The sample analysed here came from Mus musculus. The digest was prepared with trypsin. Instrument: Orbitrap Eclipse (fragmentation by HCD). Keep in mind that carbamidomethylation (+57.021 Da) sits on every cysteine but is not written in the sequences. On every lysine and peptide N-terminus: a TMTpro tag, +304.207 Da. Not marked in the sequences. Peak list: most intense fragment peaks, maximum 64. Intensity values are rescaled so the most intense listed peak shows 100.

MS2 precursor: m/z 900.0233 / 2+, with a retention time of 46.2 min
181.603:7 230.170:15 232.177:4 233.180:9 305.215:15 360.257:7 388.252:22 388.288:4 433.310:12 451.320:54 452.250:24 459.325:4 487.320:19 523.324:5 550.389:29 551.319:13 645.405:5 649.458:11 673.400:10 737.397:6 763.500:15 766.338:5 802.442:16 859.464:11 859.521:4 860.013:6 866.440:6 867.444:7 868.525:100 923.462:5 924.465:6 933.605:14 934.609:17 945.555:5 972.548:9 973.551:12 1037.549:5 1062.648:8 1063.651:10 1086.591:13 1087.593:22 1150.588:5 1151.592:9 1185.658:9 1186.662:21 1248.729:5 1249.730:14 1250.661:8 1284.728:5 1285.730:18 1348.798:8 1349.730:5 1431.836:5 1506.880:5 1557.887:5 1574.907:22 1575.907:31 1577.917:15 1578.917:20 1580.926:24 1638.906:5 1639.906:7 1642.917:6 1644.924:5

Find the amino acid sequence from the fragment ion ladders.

Precursor record: m/z 900.0233 | charge 2+ | neutral mass 1798.032 Da.

Series: y; read from: C-terminus; start: water plus a proton (19.018):
y1 451.320: +432.302 = K(+304.21)
y2 550.389: +99.069 = V
y3 649.458: +99.069 = V
y4 763.500: +114.042 = N
y6 933.605: +170.105 = possibly A + V, or G + L/I
y7 1062.648: +129.043 = E
y8 1248.729: +186.081 = W
Last y ion to MH+: 550.31 = possibly M(+15.99) + V, after taking off the terminal +304.21

The b ions, taken from the N-terminus, build up from a proton (1.007):
b1 452.250: +451.243 = M(+15.99) with the terminal +304.21
b2 551.319: +99.069 = V
b3 737.397: +186.078 = W
b4 866.440: +129.043 = E
b5 923.462: +57.022 = G
b7 1150.588: +227.126 = possibly A + R, or L/I + N, or Q + V
From: last b ion; to: whole peptide (MH+ - H2O); difference: 630.44 = a gap (residues unknown)

Between the cleavages of b 923.462 and y 763.500, by the precursor mass: 113.08 = L/I

Peptide: M[+15.9949]VWEGLNVVK | calculated mass: 1798.031 Da. The ladders do not distinguish L from I.

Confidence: very high
Identified fragments: whole tag (305.215) | y(1)-H2O (433.310) | y(1) (451.320) | b(1) (452.250) | b(2)-CH4SO (487.320) | a(2) (523.324) | y(2) (550.389) | b(2) (551.319) | y(3) (649.458) | b(3)-CH4SO (673.400) | b(3) (737.397) | y(4) (763.500) | b(4)-CH4SO (802.442) | b(5)-CH4SO (859.464) | b(4) (866.440) | b(4) iso1 (867.444) | b(5) (923.462) | b(5) iso1 (924.465) | y(6) (933.605) | y(6) iso1 (934.609) | b(6)-CH4SO (972.548) | y(7) (1062.648) | y(7) iso1 (1063.651) | b(7)-CH4SO (1086.591) | b(7) (1150.588) | b(8)-CH4SO (1185.658) | y(8) (1248.729) | b(9)-CH4SO (1284.728)